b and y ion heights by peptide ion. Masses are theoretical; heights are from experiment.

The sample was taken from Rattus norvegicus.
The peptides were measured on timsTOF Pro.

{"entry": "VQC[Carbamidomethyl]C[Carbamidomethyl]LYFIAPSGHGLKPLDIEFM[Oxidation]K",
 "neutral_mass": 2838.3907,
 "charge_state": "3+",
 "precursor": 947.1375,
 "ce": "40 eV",
 "ions": [[548.196,387,"b4"],[570.259,500,"y4"],[750.898,744,"y13++"],[824.343,581,"b6"],[842.940,866,"y15++"],[878.459,235,"y16++"],[935.001,744,"y17++"],[971.411,510,"b7"],[1008.535,775,"y18++"],[1084.495,102,"b8"],[1146.609,540,"y20++"],[1306.639,999,"y22++"]]}

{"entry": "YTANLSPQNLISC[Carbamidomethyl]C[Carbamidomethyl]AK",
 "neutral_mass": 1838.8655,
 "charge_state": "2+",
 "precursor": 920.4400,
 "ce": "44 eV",
 "ions": [[265.118,636,"b2"],[336.155,763,"b3"],[378.181,337,"y3"],[450.198,401,"b4"],[538.211,426,"y4"],[563.282,623,"b5"],[625.243,706,"y5"],[650.314,789,"b6"],[738.327,496,"y6"],[747.367,229,"b7"],[851.411,452,"y7"],[875.426,274,"b8"],[965.454,223,"y8"],[1093.513,535,"y9"],[1102.553,146,"b10"],[1190.566,999,"y10"],[1215.637,286,"b11"],[1277.598,477,"y11"],[1302.669,522,"b12"],[1390.682,280,"y12"],[1504.725,64,"y13"]]}

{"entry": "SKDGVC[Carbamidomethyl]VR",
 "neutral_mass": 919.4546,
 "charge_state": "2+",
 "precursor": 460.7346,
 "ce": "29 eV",
 "ions": [[216.134,155,"b2"],[331.161,419,"b3"],[434.218,234,"y3"],[533.286,204,"y4"],[590.308,610,"y5"],[705.335,999,"y6"],[746.350,87,"b7"],[833.430,136,"y7"]]}

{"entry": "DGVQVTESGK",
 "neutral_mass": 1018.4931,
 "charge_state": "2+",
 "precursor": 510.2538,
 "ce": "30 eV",
 "ions": [[291.166,428,"y3"],[420.209,612,"y4"],[499.251,479,"b5"],[521.257,622,"y5"],[600.299,662,"b6"],[620.325,459,"y6"],[729.341,948,"b7"],[748.384,999,"y7"],[847.452,560,"y8"]]}

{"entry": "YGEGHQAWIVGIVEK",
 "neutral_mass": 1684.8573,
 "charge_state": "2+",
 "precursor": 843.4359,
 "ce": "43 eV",
 "ions": [[276.155,410,"y2"],[375.224,999,"y3"],[488.308,731,"y4"],[544.215,562,"b5"],[545.329,714,"y5"],[644.398,919,"y6"],[672.274,482,"b6"],[743.311,651,"b7"],[757.482,919,"y7"],[929.390,455,"b8"],[943.561,348,"y8"],[1014.598,89,"y9"],[1042.474,473,"b9"],[1141.542,170,"b10"],[1142.657,874,"y10"],[1279.716,384,"y11"],[1311.648,419,"b12"],[1410.716,89,"b13"]]}

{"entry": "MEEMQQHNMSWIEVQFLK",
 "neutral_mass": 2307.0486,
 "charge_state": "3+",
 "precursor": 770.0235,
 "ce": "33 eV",
 "ions": [[260.197,896,"y2"],[261.090,999,"b2"],[390.133,850,"b3"],[407.265,666,"y3"],[623.736,941,"b10++"],[634.392,735,"y5"],[716.776,930,"b11++"],[763.435,551,"y6"],[773.318,746,"b12++"],[876.519,264,"y7"],[959.969,700,"y15++"],[1062.598,459,"y8"],[1089.011,299,"y17++"]]}

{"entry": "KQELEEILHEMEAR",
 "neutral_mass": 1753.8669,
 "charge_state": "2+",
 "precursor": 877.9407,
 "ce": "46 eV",
 "ions": [[246.156,899,"y2"],[375.199,423,"y3"],[386.203,423,"b3"],[499.287,492,"b4"],[506.239,653,"y4"],[628.330,807,"b5"],[635.282,876,"y5"],[757.373,546,"b6"],[772.341,999,"y6"],[870.457,484,"b7"],[885.425,953,"y7"],[983.541,338,"b8"],[998.509,446,"y8"],[1120.600,430,"b9"],[1127.551,960,"y9"],[1249.642,353,"b10"],[1256.594,530,"y10"],[1369.678,85,"y11"],[1498.721,69,"y12"],[1626.779,85,"y13"]]}

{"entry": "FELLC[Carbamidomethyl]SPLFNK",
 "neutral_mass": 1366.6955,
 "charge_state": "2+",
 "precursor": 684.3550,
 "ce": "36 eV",
 "ions": [[277.118,503,"b2"],[390.202,481,"b3"],[503.286,333,"b4"],[618.361,562,"y5"],[705.393,318,"y6"],[865.424,999,"y7"],[978.508,370,"y8"],[1091.592,437,"y9"]]}

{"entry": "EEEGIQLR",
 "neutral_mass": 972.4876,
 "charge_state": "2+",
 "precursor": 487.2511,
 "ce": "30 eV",
 "ions": [[288.203,431,"y2"],[416.262,999,"y3"],[529.346,491,"y4"],[558.241,262,"b5"],[586.367,366,"y5"],[715.410,317,"y6"],[844.452,508,"y7"]]}

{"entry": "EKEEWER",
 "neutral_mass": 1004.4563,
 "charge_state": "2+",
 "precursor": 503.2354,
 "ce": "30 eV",
 "ions": [[304.162,599,"y2"],[387.187,280,"b3"],[490.241,310,"y3"],[516.230,240,"b4"],[619.283,999,"y4"],[702.309,315,"b5"],[748.326,894,"y5"],[831.352,225,"b6"],[876.421,160,"y6"]]}

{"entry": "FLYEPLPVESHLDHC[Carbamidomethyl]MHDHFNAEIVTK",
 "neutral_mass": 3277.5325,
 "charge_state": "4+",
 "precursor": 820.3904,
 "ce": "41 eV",
 "ions": [[261.160,781,"b2"],[424.223,409,"b3"],[529.785,572,"y9++"],[553.266,999,"b4"],[589.356,763,"y5"],[650.318,481,"b5"],[763.403,518,"b6"],[774.436,500,"y7"],[839.417,599,"b14++"],[869.893,527,"y14++"],[921.504,518,"y8"],[927.406,972,"y15++"],[983.949,718,"y16++"],[1058.563,400,"y9"],[1095.994,754,"y18++"],[1160.515,427,"y19++"],[1173.590,309,"y10"],[1258.576,826,"y21++"],[1363.644,645,"y23++"]]}

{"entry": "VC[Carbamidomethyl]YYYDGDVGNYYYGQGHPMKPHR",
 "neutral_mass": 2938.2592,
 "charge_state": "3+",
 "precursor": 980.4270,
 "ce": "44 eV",
 "ions": [[260.106,999,"b2"],[423.170,781,"b3"],[537.326,554,"y4"],[586.233,445,"b4"],[749.296,336,"b5"],[765.419,574,"y6"],[864.323,435,"b6"],[902.920,761,"y15++"],[952.455,524,"y16++"],[1038.479,485,"y18++"],[1095.992,574,"y19++"],[1177.524,712,"y20++"],[1259.056,465,"y21++"],[1340.587,643,"y22++"]]}

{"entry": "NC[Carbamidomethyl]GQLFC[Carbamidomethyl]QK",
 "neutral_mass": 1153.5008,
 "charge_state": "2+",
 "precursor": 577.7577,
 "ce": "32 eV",
 "ions": [[435.202,939,"y3"],[582.270,745,"y4"],[695.354,999,"y5"],[823.413,775,"y6"],[880.435,626,"y7"]]}